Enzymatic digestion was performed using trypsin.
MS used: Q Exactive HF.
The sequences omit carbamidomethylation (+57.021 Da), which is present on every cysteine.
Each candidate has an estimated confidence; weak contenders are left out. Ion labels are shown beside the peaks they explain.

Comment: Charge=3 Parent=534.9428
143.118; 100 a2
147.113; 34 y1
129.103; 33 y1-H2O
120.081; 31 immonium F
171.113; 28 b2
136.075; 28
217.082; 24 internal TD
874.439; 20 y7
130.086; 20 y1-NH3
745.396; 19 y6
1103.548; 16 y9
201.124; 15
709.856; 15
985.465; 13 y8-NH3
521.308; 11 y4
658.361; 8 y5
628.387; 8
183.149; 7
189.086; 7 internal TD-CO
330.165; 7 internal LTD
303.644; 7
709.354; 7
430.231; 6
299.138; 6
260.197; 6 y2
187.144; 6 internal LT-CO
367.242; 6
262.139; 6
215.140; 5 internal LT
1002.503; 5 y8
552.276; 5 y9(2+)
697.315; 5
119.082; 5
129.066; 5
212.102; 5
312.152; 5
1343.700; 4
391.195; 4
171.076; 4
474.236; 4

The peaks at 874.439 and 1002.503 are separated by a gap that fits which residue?
Observed 128.064, residue mass 128.059, matched to glutamine (Q).

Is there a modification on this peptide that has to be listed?
Modifications to report: none.

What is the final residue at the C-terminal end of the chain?
The residue is lysine (K).

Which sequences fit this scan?
1. GLTDLTQESHNFIK	99%

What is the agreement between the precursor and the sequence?
Against the calculated m/z of 534.9423, the error is +1.0 ppm.

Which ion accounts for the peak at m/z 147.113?
It is y1 at m/z 147.113: the last residue (K), charge 1+.

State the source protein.
Alpha-galactosidase (aga, P27756), residues 297 to 310.

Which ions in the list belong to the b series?
b2.